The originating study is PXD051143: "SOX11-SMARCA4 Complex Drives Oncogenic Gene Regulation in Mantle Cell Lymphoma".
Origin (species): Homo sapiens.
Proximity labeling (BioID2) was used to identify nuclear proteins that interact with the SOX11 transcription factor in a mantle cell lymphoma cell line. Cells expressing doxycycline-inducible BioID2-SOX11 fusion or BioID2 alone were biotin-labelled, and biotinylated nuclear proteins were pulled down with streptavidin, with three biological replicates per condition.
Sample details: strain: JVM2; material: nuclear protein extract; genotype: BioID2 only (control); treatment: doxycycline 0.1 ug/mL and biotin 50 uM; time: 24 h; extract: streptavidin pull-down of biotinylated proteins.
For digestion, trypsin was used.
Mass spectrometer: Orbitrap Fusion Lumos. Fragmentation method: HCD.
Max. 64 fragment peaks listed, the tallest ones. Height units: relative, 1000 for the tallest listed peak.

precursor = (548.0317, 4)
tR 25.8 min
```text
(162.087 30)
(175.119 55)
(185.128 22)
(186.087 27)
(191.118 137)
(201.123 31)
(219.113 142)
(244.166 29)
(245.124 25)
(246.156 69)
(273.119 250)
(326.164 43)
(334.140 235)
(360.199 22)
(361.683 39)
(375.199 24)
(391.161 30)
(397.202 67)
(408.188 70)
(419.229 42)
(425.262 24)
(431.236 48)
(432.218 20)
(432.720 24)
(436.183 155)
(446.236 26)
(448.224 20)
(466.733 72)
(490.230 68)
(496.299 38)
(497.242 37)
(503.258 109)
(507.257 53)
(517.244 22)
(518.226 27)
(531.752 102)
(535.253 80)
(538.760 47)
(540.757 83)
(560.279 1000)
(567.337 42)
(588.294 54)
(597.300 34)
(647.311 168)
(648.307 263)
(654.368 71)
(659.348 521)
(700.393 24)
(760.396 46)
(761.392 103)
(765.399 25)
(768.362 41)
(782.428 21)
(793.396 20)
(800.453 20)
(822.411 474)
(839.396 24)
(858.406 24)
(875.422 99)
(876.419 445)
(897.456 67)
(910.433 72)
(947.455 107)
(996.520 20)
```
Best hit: LREHDAAAESLVDQSAALHR, probability 99%
Molecular formula: C91H149N31O32
Error: -0.4 ppm
Intensity explained: 18%
Bonds covered: 14 of 19
Source protein: Suppressor of IKBKE 1 (SIKE1, Q9BRV8)
Protein positions: 19-38
Protein's organism: Homo sapiens
Stretches of unproven order: L1-D5, L18-H19
Marked peaks:
  175.119 y1
  191.118 b3-H2O^2+
  326.164 b5^2+
  361.683 b6^2+
  397.202 b7^2+
  425.262 y3
  432.720 b8^2+
  496.299 y4
  497.242 b9^2+
  531.752 b10-H2O^2+
  540.757 b10^2+
  567.337 y5
  588.294 b11-H2O^2+
  597.300 b11^2+
  654.368 y6
  761.392 y15-NH3^2+
  765.399 y7-NH3
  782.428 y7
  793.396 b7
  897.456 y8
  996.520 y9
Apparently also in the isolation window: FADLSEAANR (2+, m/z 547.27): b2 219.113, b3 334.140, y3 360.199, y4 431.236, y5 560.279, y6 647.311, y7 760.396, y8 875.422